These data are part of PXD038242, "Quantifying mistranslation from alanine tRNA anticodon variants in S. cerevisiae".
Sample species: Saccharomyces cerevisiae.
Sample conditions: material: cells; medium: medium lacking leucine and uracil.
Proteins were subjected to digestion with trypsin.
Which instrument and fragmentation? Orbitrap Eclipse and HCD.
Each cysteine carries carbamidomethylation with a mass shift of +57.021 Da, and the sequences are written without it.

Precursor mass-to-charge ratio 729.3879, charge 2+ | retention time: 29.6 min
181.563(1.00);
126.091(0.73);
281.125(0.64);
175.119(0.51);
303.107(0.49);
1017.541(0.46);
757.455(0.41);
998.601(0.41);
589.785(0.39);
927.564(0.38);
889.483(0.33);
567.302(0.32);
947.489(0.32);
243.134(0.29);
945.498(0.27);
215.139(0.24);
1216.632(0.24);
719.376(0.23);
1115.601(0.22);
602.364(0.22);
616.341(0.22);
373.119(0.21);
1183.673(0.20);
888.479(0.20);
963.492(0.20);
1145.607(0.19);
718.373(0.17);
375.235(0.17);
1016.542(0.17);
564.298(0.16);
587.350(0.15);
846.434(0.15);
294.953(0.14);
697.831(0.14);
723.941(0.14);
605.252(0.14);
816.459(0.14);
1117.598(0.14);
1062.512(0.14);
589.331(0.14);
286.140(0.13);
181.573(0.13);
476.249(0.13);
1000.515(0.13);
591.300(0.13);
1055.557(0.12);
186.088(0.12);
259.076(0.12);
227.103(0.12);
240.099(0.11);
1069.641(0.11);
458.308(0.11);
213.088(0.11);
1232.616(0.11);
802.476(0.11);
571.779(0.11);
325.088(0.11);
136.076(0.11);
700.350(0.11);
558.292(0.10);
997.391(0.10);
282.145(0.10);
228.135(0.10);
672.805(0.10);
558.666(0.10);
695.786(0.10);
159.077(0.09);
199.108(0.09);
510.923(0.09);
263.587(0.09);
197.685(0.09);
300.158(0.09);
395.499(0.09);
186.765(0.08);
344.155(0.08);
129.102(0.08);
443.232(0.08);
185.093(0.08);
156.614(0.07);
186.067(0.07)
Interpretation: LEAQQK(+42.01)ELETAR
Certainty: fairly high
Modifications: acetylation on K6; Molecular formula: C61H104N18O23; Monoisotopic mass: 1456.7522 Da; Precursor error: +6.2 ppm; Share of listed intensity explained: 17%; Cleavages seen: 7 of 11; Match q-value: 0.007; Protein match: Kelch repeat-containing protein 2 (KEL2, P50090); Position in protein: 565-576; Taxon: Saccharomyces cerevisiae; Precursor neutral mass: 1456.761 Da; Residues the ladder does not order: L1-E2, A3-Q4, E9-A11
Peak labels: imm(K(ac)-NH3) (126.091), y1+ (175.119), b2+ (243.134), a2+ (215.139), y7+ (888.479), y6+ (718.373), y8+ (1016.542), y5+ (589.331), y4+ (476.249)